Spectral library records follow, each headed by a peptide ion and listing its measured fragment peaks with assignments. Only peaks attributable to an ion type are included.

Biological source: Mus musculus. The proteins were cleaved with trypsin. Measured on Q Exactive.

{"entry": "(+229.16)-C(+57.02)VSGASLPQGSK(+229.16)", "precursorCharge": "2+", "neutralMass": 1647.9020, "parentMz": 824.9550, "msms": [[230.171, 782, "intact tag"], [362.207, 141, "a1"], [376.277, 269, "y1"], [390.203, 333, "b1"], [489.274, 189, "b2"], [520.333, 181, "y3"], [576.300, 128, "b3"], [704.361, 210, "b5"], [745.443, 999, "y5"], [791.396, 322, "b6"], [815.953, 168, "p-H2O²⁺"], [816.440, 172, "p-NH3²⁺"], [886.458, 216, "b7-H2O"], [904.477, 484, "b7"], [945.547, 186, "y7"], [1073.608, 208, "y9"], [1160.664, 169, "y10"]]}
Reliability: 0.99

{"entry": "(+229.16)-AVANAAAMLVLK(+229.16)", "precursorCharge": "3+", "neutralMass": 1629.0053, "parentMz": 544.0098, "msms": [[104.053, 786, "imm(M)"], [230.170, 366, "intact tag"], [273.213, 62, "a1"], [376.276, 869, "y1"], [471.310, 62, "b3"], [489.360, 999, "y2"], [585.357, 218, "b4"], [588.428, 641, "y3"], [656.394, 306, "b5"], [701.512, 171, "y4"], [727.431, 342, "b6"], [798.469, 772, "b7"], [832.554, 74, "y5"], [929.507, 235, "b8"]]}
Reliability: 0.99